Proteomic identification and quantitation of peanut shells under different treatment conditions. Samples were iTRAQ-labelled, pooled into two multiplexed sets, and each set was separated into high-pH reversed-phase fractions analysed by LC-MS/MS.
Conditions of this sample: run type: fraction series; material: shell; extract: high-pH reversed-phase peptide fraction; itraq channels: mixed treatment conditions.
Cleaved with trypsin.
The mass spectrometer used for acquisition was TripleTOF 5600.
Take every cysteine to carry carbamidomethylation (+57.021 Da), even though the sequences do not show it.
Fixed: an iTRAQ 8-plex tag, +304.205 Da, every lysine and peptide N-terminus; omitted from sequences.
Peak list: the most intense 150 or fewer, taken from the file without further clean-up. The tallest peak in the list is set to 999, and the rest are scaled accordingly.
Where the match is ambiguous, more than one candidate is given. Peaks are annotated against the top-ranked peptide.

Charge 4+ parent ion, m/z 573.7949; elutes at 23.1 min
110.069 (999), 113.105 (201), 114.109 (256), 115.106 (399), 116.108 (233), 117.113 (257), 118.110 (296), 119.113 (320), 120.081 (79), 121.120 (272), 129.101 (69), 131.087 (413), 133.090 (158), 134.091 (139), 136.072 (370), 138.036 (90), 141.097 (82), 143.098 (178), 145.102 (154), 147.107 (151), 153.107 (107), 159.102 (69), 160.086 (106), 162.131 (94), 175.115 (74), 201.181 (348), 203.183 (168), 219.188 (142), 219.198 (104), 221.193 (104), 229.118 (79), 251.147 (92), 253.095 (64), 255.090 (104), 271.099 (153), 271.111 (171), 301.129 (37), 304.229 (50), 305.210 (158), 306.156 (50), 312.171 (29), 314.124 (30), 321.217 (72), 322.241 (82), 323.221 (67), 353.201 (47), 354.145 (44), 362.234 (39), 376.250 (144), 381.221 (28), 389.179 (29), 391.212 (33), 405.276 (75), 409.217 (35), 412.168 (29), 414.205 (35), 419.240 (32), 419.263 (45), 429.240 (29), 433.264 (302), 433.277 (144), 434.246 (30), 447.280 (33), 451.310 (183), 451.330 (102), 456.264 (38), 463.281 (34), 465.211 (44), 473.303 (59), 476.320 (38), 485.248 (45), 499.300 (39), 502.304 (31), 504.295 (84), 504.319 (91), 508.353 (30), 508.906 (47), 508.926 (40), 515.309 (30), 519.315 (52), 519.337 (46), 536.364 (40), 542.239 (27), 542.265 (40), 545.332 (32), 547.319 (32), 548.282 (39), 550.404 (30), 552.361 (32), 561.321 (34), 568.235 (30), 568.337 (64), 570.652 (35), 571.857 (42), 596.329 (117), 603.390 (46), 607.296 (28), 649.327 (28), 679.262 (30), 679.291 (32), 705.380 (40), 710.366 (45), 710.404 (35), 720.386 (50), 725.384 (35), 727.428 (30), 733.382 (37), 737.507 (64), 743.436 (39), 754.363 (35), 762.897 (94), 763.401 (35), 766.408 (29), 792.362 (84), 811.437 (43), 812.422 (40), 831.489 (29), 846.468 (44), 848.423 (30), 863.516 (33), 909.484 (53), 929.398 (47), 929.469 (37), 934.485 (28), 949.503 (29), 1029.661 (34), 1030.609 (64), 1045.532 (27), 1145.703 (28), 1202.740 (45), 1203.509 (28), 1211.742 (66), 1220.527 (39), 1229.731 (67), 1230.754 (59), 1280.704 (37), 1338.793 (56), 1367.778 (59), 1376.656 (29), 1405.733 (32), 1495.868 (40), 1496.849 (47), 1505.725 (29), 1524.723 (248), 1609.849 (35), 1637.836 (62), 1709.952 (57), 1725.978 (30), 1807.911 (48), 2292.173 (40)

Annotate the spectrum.
271.099 y2 +HD | 542.265 y5 +GTL | 433.277 b1 +Q | 596.329 b2 +Y | 733.382 b3 +H | 846.468 b4 +L | 1524.723 b9 | 508.926 b9+++ | 1637.836 b10 +I | 1807.911 b12 +LG | 720.386 b15+++ +TLH | 253.095 y2-H2O | 754.363 b9-NH3++ | 405.276 a1 | 568.337 a2 | 705.380 a3 | 409.217 internal GTLH | 110.069 imm(H) | 136.072 imm(Y) | 305.210 whole tag | 113.105 tag reporter | 114.109 tag reporter | 115.106 tag reporter | 116.108 tag reporter | 117.113 tag reporter | 118.110 tag reporter | 119.113 tag reporter | 121.120 tag reporter

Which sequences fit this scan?
QYHLYRDEDILGTLHD (98%)